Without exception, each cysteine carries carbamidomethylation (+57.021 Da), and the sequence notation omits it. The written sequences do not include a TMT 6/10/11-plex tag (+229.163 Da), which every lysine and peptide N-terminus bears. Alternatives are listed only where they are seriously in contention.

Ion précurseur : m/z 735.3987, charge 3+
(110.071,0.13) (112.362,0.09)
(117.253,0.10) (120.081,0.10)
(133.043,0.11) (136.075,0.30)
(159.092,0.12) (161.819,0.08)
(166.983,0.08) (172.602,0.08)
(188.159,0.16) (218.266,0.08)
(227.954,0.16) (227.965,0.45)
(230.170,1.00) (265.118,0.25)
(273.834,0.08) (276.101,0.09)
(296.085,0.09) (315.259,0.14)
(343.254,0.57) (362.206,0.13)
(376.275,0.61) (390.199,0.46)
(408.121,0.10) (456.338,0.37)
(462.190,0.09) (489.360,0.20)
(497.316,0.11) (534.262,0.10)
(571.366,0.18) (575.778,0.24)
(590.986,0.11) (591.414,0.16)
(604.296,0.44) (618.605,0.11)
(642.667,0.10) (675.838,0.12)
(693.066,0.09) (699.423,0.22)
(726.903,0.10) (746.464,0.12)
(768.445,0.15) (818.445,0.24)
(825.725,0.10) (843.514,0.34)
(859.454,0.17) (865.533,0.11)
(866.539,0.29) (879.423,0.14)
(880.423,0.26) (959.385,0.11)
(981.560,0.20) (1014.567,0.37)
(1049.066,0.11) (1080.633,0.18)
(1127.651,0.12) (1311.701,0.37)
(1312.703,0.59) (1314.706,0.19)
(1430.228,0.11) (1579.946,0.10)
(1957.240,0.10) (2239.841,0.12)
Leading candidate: IIDQCLNQM(ox)PAGEIK (firm, 99%)
Monoisotopic mass: 2203.1747 Da
Mass error: -0.2 ppm
Matched intensity: 31%
Bond coverage: 9 of 14
Species: Drosophila melanogaster
Precursor neutral mass: 2203.174 Da
Order taken from the database: L6-M9, A11-E13
Fragment ions: 376.28: y1, 489.36: y2, 746.46: y5, 843.51: y6, 343.25: b1, 456.34: b2, 571.37: b3, 699.42: b4, 859.45: b5, 315.26: a1, 133.04: imm C(cam), 230.17: cleaved tag

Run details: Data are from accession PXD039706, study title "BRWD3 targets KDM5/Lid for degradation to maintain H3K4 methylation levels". Species of origin: Drosophila melanogaster. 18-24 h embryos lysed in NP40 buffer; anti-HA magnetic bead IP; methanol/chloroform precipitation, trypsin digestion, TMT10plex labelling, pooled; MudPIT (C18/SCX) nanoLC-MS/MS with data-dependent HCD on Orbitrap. Experimental condition: material: embryos; time: 18-24 h after egg laying; extract: anti-HA immunoprecipitation; mixed conditions: BRWD3-HA IP and Oregon-R control IP, 3 replicates each. Cleaved with trypsin. Instrument used: Orbitrap Fusion. Fragmentation used: HCD.